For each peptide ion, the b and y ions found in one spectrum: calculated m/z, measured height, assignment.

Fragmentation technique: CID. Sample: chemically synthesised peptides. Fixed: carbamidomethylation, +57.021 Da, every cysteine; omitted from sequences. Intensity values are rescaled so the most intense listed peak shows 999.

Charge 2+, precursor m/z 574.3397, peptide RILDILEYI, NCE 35
```
270.192, 1 "b2"
295.165, 368 "y2"
306.197, 1 "b5(2+)"
362.739, 5 "b6(2+)"
383.277, 16 "b3"
424.208, 68 "y3"
427.261, 82 "b7(2+)"
498.303, 15 "b4"
508.792, 999 "b8(2+)"
537.292, 85 "y4"
611.388, 87 "b5"
650.376, 6 "y5"
724.472, 166 "b6"
765.403, 15 "y6"
853.514, 781 "b7"
878.487, 3 "y7"
1016.578, 198 "b8"
```

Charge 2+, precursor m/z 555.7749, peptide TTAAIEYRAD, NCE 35
```
203.103, 84 "b2"
205.082, 75 "y2"
274.140, 71 "b3"
327.148, 89 "y5(2+)"
345.177, 253 "b4"
361.183, 141 "y3"
383.690, 28 "y6(2+)"
419.209, 3 "y7(2+)"
453.738, 167 "b8(2+)"
454.727, 122 "y8(2+)"
458.261, 308 "b5"
489.256, 288 "b9(2+)"
505.251, 18 "y9(2+)"
524.246, 676 "y4"
587.304, 135 "b6"
653.289, 999 "y5"
750.367, 60 "b7"
766.373, 588 "y6"
837.410, 249 "y7"
906.468, 257 "b8"
908.447, 468 "y8"
977.505, 29 "b9"
1009.495, 5 "y9"
```

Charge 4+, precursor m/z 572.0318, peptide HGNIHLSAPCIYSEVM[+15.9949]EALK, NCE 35
```
166.121, 4 "y3(2+)"
187.096, 9 "b5(3+)"
195.088, 7 "b2"
253.801, 5 "b7(3+)"
260.197, 94 "y2"
280.140, 41 "b5(2+)"
304.160, 16 "y5(2+)"
309.131, 1 "b3"
331.234, 55 "y3"
336.682, 35 "b6(2+)"
353.694, 77 "y6(2+)"
363.175, 103 "b10(3+)"
380.198, 24 "b7(2+)"
400.870, 323 "b11(3+)"
415.717, 95 "b8(2+)"
418.215, 50 "y7(2+)"
422.215, 40 "b4"
455.224, 790 "b12(3+)"
460.277, 84 "y4"
461.731, 265 "y8(2+)"
464.243, 33 "b9(2+)"
484.235, 286 "b13(3+)"
527.249, 99 "b14(3+)"
543.263, 390 "y9(2+)"
544.259, 999 "b10(2+)"
559.274, 90 "b5"
560.272, 208 "b15(3+)"
600.801, 862 "b11(2+)"
607.312, 264 "y5"
609.284, 154 "b16(3+)"
652.298, 238 "b17(3+)"
659.666, 16 "y17(3+)"
672.358, 43 "b6"
675.977, 494 "b18(3+)"
679.820, 25 "y11(2+)"
682.332, 304 "b12(2+)"
697.680, 22 "y18(3+)"
706.380, 398 "y6"
713.671, 330 "b19(3+)"
716.687, 71 "y19(3+)"
725.848, 166 "b13(2+)"
728.347, 60 "y12(2+)"
759.390, 20 "b7"
790.370, 279 "b14(2+)"
807.381, 11 "y14(2+)"
830.427, 64 "b8"
835.423, 182 "y7"
839.904, 67 "b15(2+)"
863.923, 13 "y15(2+)"
913.422, 17 "b16(2+)"
922.455, 471 "y8"
927.480, 11 "b9"
932.453, 16 "y16(2+)"
977.943, 47 "b17(2+)"
1013.461, 173 "b18(2+)"
1046.016, 2 "y18(2+)"
1085.518, 106 "y9"
1087.510, 35 "b10"
1198.602, 3 "y10"
1200.594, 2 "b11"
1358.633, 1 "y11"
1450.690, 1 "b13"
```

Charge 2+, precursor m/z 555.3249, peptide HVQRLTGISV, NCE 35
```
205.118, 120 "y2"
237.135, 279 "b2"
317.693, 7 "b5(2+)"
318.202, 9 "y3"
365.193, 9 "b3"
368.217, 70 "b6(2+)"
375.224, 32 "y4"
396.727, 324 "b7(2+)"
437.261, 4 "y8(2+)"
453.269, 999 "b8(2+)"
476.271, 30 "y5"
486.795, 7 "y9(2+)"
496.785, 807 "b9(2+)"
521.294, 39 "b4"
589.356, 8 "y6"
634.378, 84 "b5"
735.426, 102 "b6"
745.457, 74 "y7"
792.448, 127 "b7"
873.515, 597 "y8"
905.532, 247 "b8"
972.584, 175 "y9"
992.564, 12 "b9"
```

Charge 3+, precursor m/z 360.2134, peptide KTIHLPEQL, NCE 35
```
132.102, 207 "y1"
172.121, 1 "b3(2+)"
230.150, 2 "b2"
240.650, 6 "b4(2+)"
260.160, 22 "y2"
345.719, 38 "b6(2+)"
368.703, 1 "y6(2+)"
389.203, 1 "y3"
410.240, 696 "b7(2+)"
425.245, 4 "y7(2+)"
474.269, 999 "b8(2+)"
480.293, 10 "b4"
486.256, 9 "y4"
593.377, 13 "b5"
599.340, 1 "y5"
690.430, 1 "b6"
819.472, 3 "b7"
849.483, 1 "y7"
```

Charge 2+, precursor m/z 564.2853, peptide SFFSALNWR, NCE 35
```
175.119, 36 "y1"
235.108, 353 "b2"
330.185, 7 "y5(2+)"
361.198, 266 "y2"
373.701, 1 "y6(2+)"
382.176, 236 "b3"
447.235, 839 "y7(2+)"
469.208, 153 "b4"
475.241, 584 "y3"
520.769, 38 "y8(2+)"
540.245, 236 "b5"
588.325, 759 "y4"
653.329, 258 "b6"
659.362, 551 "y5"
746.394, 744 "y6"
767.372, 112 "b7"
893.463, 999 "y7"
953.452, 61 "b8"
1040.531, 1 "y8"
```

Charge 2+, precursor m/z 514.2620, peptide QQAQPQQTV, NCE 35
```
219.134, 96 "y2"
257.124, 8 "b2"
328.162, 28 "b3"
347.193, 43 "y3"
456.220, 999 "b4"
475.251, 9 "y4"
553.273, 6 "b5"
572.304, 634 "y5"
681.331, 72 "b6"
700.362, 34 "y6"
771.400, 1 "y7"
809.390, 183 "b7"
899.458, 1 "y8"
910.438, 9 "b8"
```

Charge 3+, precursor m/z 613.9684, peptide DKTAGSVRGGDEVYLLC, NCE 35
```
173.092, 1 "b3(2+)"
179.048, 50 "y1"
237.121, 1 "b5(2+)"
244.129, 3 "b2"
292.133, 79 "y2"
330.172, 2 "b7(2+)"
345.177, 1 "b3"
405.217, 26 "y3"
408.222, 3 "b8(2+)"
416.214, 3 "b4"
465.244, 3 "b10(2+)"
473.235, 2 "b5"
522.757, 5 "b11(2+)"
560.267, 10 "b6"
568.280, 45 "y4"
587.278, 5 "b12(2+)"
591.285, 12 "y10(2+)"
636.813, 51 "b13(2+)"
640.819, 2 "y11(2+)"
659.336, 5 "b7"
667.348, 8 "y5"
684.335, 7 "y12(2+)"
718.344, 89 "b14(2+)"
748.364, 13 "y14(2+)"
774.886, 308 "b15(2+)"
796.391, 5 "y6"
798.888, 16 "y15(2+)"
815.437, 3 "b8"
831.428, 999 "b16(2+)"
862.935, 3 "y16(2+)"
872.458, 2 "b9"
911.418, 2 "y7"
929.480, 1 "b10"
968.439, 1 "y8"
1025.461, 1 "y9"
1044.507, 1 "b11"
1173.549, 1 "b12"
1272.618, 1 "b13"
1367.662, 1 "y12"
1424.684, 1 "y13"
1435.681, 1 "b14"
```

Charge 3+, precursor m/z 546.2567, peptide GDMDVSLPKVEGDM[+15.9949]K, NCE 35
```
173.056, 62 "b2"
205.091, 6 "y3(2+)"
294.148, 46 "y2"
298.123, 10 "y5(2+)"
304.096, 52 "b3"
347.657, 12 "y6(2+)"
409.175, 4 "y3"
411.705, 19 "y7(2+)"
419.123, 86 "b4"
460.231, 312 "y8(2+)"
466.197, 59 "y4"
472.231, 72 "b9(2+)"
516.773, 340 "y9(2+)"
518.192, 517 "b5"
521.766, 32 "b10(2+)"
560.289, 996 "y10(2+)"
586.287, 42 "b11(2+)"
595.239, 33 "y5"
605.224, 88 "b6"
609.824, 633 "y11(2+)"
614.798, 8 "b12(2+)"
667.337, 999 "y12(2+)"
672.311, 56 "b13(2+)"
694.308, 26 "y6"
718.308, 81 "b7"
732.857, 872 "y13(2+)"
745.829, 25 "b14(2+)"
790.371, 4 "y14(2+)"
815.360, 24 "b8"
822.403, 1 "y7"
919.455, 7 "y8"
943.455, 3 "b9"
1042.524, 4 "b10"
1119.571, 1 "y10"
```

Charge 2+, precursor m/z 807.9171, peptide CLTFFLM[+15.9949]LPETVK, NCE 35
```
246.181, 85 "y2"
274.122, 84 "b2"
343.708, 4 "y6(2+)"
347.229, 55 "y3"
375.170, 136 "b3"
473.768, 7 "y8(2+)"
476.271, 56 "y4"
522.238, 45 "b4"
547.302, 21 "y9(2+)"
573.324, 999 "y5"
620.836, 28 "y10(2+)"
669.307, 165 "b5"
671.360, 182 "y11(2+)"
686.408, 437 "y6"
727.902, 22 "y12(2+)"
782.391, 144 "b6"
833.444, 509 "y7"
929.426, 212 "b7"
946.528, 615 "y8"
1042.510, 458 "b8"
1093.596, 625 "y9"
1139.563, 32 "b9"
1240.665, 397 "y10"
1268.605, 43 "b10"
1341.712, 458 "y11"
1369.653, 40 "b11"
1454.796, 4 "y12"
1468.721, 149 "b12"
```

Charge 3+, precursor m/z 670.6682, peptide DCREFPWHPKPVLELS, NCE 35
```
219.134, 32 "y2"
276.065, 1 "b2"
281.108, 1 "b4(2+)"
348.177, 4 "y3"
354.642, 17 "b5(2+)"
393.242, 5 "y7(2+)"
403.169, 7 "b6(2+)"
432.166, 3 "b3"
441.768, 11 "y8(2+)"
461.261, 3 "y4"
496.208, 16 "b7(2+)"
510.298, 22 "y9(2+)"
560.329, 21 "y5"
561.209, 41 "b4"
564.738, 178 "b8(2+)"
613.264, 14 "b9(2+)"
651.864, 27 "y11(2+)"
657.382, 16 "y6"
677.311, 17 "b10(2+)"
708.277, 34 "b5"
725.398, 49 "y12(2+)"
725.838, 49 "b11(2+)"
775.372, 100 "b12(2+)"
785.477, 9 "y7"
789.919, 40 "y13(2+)"
805.330, 6 "b6"
831.914, 214 "b13(2+)"
867.970, 8 "y14(2+)"
882.529, 174 "y8"
896.435, 999 "b14(2+)"
952.977, 65 "b15(2+)"
991.409, 54 "b7"
1019.588, 10 "y9"
1128.468, 56 "b8"
1205.668, 1 "y10"
1225.521, 1 "b9"
1302.720, 1 "y11"
1353.616, 1 "b10"
```

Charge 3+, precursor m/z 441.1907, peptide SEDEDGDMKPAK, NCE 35
```
147.113, 1 "y1"
217.082, 98 "b2"
218.150, 8 "y2"
222.152, 1 "y4(2+)"
287.673, 49 "y5(2+)"
315.203, 15 "y3"
332.109, 12 "b3"
373.697, 46 "y7(2+)"
431.210, 33 "y8(2+)"
443.298, 1 "y4"
461.151, 3 "b4"
495.732, 58 "y9(2+)"
504.185, 1 "b9(2+)"
553.245, 999 "y10(2+)"
574.338, 10 "y5"
576.178, 8 "b5"
588.230, 2 "b11(2+)"
617.766, 41 "y11(2+)"
633.200, 1 "b6"
689.365, 1 "y6"
746.387, 5 "y7"
748.227, 10 "b7"
861.413, 3 "y8"
879.267, 1 "b8"
990.456, 1 "y9"
1007.362, 1 "b9"
```

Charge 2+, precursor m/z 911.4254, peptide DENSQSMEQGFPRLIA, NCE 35
```
316.223, 6 "y3"
359.120, 13 "b3"
446.152, 20 "b4"
451.266, 6 "y8(2+)"
472.324, 26 "y4"
569.377, 714 "y5"
574.210, 21 "b5"
581.308, 29 "y10(2+)"
661.242, 32 "b6"
688.853, 29 "y12(2+)"
716.445, 112 "y6"
732.369, 20 "y13(2+)"
753.818, 55 "b13(2+)"
773.467, 170 "y7"
789.391, 56 "y14(2+)"
792.283, 66 "b7"
810.360, 230 "b14(2+)"
853.912, 303 "y15(2+)"
866.902, 999 "b15(2+)"
921.325, 24 "b8"
1030.568, 91 "y9"
1049.384, 63 "b9"
1106.406, 44 "b10"
1161.609, 63 "y10"
1248.641, 105 "y11"
1253.474, 413 "b11"
1350.527, 15 "b12"
1376.699, 15 "y12"
1463.731, 12 "y13"
1506.628, 20 "b13"
1577.774, 1 "y14"
1619.712, 2 "b14"
1706.817, 1 "y15"
```